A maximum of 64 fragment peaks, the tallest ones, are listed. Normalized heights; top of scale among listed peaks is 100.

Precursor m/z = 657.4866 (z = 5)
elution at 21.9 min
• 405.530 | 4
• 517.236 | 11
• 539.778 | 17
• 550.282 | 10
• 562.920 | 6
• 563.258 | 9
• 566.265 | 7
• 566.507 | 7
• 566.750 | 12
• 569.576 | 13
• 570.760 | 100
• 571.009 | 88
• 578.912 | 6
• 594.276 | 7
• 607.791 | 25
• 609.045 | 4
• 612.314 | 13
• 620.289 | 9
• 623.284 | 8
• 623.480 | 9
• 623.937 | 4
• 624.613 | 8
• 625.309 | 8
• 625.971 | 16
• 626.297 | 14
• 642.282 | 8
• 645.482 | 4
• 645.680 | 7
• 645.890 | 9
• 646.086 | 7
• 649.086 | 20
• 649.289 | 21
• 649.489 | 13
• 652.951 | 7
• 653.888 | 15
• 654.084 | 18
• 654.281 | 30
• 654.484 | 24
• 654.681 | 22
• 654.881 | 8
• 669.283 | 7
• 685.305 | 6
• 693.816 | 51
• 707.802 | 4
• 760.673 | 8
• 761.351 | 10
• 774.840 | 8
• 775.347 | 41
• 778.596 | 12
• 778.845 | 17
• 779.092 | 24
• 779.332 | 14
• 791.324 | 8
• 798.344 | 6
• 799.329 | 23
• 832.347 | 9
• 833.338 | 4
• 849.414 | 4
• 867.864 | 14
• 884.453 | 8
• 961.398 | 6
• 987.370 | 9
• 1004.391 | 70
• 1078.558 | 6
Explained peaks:
mz,ion
405.530,y11^3
517.236,y14^3
550.282,y10^2
562.920,y15^3
563.258,y15^3 iso1
578.912,b15^3
607.791,y11^2
612.314,y6
624.613,y17^3
649.289,b11^2
653.888,p-H2O^5
654.084,p-NH3^5
654.281,p-NH3^5 iso1
654.484,p-NH3^5 iso2
654.681,p-NH3^5 iso3
685.305,y13-NH3^2
693.816,y13^2
760.673,y20^3
775.347,y14^2
799.329,b14^2
832.347,b7
867.864,b15^2
987.370,b9-NH3
1004.391,b9
Interpretation: [+43.0058]-EGSRPMMGDHRDGQHYGDDRHGHGGPPER
Chance of being right: 0.90
Could also be: none close
Modified residues: carbamylation on the N-terminus
Chemical formula: C131H195N51O46S2
Theoretical neutral mass: 3282.3929 Da
Error: +1.1 ppm
Share of listed intensity explained: 46%
Bond coverage: 10 of 28

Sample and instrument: Organism: Homo sapiens. Sample conditions: strain: U2OS; treatment: untreated; time: 0 h; extract: His10-SUMO-2 conjugate purification (denaturing). The digestion used trypsin. The fragments were produced by HCD.